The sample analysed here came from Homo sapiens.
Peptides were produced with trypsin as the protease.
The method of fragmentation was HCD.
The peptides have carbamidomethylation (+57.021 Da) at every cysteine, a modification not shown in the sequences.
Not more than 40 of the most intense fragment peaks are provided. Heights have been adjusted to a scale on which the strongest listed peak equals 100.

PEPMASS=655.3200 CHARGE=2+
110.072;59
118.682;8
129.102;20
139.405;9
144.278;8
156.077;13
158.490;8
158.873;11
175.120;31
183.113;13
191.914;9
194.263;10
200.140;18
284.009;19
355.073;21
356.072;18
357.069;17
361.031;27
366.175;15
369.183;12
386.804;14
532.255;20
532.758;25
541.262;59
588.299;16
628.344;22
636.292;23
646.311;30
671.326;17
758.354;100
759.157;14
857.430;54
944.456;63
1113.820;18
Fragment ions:
- y7, 758.354
- y9, 944.456
- y10 2+, 541.262
- Imm-H, 110.072
- y8, 857.430
- y1, 175.120
- precursor-H2O 2+, 646.311
- y10-H2O 2+ isotope, 532.758
- y10-H2O 2+, 532.255
- y6, 671.326
- b3, 366.175
ID: LDHSVSSTNGHR, 0.99
Modified residues: none
Elemental formula: C52H84N20O20
Theoretical neutral mass: 1308.6171 Da
Precursor mass error: +6.4 ppm
Share of listed intensity explained: 58%
Backbone bonds with an ion: 6 of 11
Organism: Homo sapiens
Precursor neutral mass: 1308.625 Da